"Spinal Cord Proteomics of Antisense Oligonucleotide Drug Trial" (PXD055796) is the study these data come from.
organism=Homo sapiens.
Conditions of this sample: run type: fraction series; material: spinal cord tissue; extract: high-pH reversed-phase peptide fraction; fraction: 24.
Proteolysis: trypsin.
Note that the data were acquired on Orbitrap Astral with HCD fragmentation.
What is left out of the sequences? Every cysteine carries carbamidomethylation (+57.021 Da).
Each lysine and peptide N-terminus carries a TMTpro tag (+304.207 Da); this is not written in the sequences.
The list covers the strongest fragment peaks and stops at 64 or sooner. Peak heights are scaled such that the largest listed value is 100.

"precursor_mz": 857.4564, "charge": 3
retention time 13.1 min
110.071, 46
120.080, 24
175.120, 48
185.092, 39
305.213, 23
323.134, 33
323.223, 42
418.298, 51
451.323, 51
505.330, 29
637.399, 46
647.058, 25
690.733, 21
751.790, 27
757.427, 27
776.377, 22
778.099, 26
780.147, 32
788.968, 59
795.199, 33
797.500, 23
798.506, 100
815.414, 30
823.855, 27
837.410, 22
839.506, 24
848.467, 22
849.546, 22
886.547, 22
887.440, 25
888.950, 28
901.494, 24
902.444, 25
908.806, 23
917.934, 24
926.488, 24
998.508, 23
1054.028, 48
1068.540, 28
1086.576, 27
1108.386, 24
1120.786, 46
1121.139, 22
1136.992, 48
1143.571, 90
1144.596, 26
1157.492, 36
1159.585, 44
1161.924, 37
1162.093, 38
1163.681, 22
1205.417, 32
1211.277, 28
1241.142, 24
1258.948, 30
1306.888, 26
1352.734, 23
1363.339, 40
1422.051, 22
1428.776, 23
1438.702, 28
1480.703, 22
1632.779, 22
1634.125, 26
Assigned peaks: 175.120 [y1+ +R], 815.414 [y6+], 902.444 [y7+ +S], 1086.576 [y9+ +AI], 1143.571 [y10+ +G], 1428.776 [y13+ +SVV], 418.298 [b1+ +L], 505.330 [b2+ +S], 798.506 [b5+ +PPV], 998.508 [y8-NH3+], 1068.540 [y9-H2O+]
Best hit: LSPPVPSCSVVGAISSYYVQR
Certainty: fairly high, 90%
PTMs: only the fixed ones | Theoretical neutral mass: 2569.3535 Da | Mass error: -2.4 ppm | Intensity explained: 23% | Bond coverage: 9 of 20 | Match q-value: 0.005 | Source protein: Xylulose kinase (XYLB, O75191) | Position in protein: 245-265 | Observed mass: 2569.347 Da | Residues whose order the peaks leave open: P3-V5, P6-C8, S9-V11, A13-I14, S16-Q20